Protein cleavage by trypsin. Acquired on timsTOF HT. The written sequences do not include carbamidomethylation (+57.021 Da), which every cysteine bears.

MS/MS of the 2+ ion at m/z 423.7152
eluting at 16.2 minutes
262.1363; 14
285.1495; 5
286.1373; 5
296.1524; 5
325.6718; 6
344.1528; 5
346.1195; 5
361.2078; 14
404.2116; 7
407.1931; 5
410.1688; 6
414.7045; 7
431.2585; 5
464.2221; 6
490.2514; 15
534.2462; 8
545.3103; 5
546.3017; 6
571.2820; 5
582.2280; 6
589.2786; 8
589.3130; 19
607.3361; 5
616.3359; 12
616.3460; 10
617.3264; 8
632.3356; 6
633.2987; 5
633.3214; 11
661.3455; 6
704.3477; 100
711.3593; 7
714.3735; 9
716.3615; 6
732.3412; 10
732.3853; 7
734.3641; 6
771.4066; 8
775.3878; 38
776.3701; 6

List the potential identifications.
AADVEVDK
Reliability: 0.99

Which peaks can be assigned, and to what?
704.3477 = y6; 775.3878 = y7; 589.3130 = y5; 490.2514 = y4; 361.2078 = y3; 262.1363 = y2; 414.7045 = parent-H2O++; 286.1373 = int. ADV

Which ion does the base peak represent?
The ion at m/z 704.3477 is y6, corresponding to the last 6 residues (DVEVDK), charge 1+.